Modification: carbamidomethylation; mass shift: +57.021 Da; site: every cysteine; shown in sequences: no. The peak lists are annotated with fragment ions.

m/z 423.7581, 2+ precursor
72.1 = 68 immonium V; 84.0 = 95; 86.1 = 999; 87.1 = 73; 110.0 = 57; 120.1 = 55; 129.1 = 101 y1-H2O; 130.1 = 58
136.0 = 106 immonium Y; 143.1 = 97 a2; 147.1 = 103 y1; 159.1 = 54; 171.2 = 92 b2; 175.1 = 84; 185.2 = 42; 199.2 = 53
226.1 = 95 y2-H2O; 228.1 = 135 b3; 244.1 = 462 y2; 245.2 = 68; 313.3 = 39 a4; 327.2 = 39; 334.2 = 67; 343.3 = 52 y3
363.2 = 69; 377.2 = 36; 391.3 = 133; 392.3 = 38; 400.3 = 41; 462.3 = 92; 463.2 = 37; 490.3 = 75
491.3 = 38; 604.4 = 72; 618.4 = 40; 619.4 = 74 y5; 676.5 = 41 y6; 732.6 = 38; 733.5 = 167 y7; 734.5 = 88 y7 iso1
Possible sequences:
* LGGLYVPK (99%)
Precursor mass error: +0.7 ppm
Matched intensity: 41%
Bonds covered: 6 of 7
Organism: Toxoplasma gondii
Order not fixed by the main ion series: L4-Y5

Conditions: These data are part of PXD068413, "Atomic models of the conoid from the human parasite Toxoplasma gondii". Sample: Toxoplasma gondii. Digestion was done with trypsin. MS/MS acquired on Orbitrap Eclipse. Fragment tolerance: 0.5 m/z.